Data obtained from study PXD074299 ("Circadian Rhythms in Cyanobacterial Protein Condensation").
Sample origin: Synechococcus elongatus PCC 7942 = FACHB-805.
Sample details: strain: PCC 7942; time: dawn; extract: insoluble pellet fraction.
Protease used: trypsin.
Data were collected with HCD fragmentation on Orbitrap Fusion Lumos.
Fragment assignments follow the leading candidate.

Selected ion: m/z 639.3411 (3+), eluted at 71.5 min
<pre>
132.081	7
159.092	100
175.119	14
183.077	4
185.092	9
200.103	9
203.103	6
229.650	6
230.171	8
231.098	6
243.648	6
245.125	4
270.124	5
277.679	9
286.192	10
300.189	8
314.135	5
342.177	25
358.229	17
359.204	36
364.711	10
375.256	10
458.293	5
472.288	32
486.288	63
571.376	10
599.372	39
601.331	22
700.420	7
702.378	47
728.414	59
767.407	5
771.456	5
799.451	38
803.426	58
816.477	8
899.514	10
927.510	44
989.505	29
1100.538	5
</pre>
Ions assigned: 159.092 imm(W), 175.119 y1, 185.092 int. PS, 200.103 int. AQ, 203.103 int. TT, 230.171 cleaved tag, 231.098 int. TE, 245.125 y2-NH3, 342.177 y3-NH3, 358.229 b1, 359.204 y3, 458.293 a2, 472.288 y4, 486.288 b2, 571.376 a3, 599.372 b3, 601.331 y5, 700.420 a4, 702.378 y6, 728.414 b4, 771.456 a5, 799.451 b5, 803.426 y7, 899.514 a6, 927.510 b6, 989.505 y8, 1100.538 y9-NH3
Candidate: [+229.1629]-QQIEAQWTTELPSR [confident]
Chemical formula: C81[13C]4H135N22[15N]O27
Precursor mass error: +0.6 ppm
Share of listed intensity explained: 88%
Cleavages seen: 12 of 13
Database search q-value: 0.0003
Observed mass: 1915.001 Da
Residues whose order the peaks leave open: P12-S13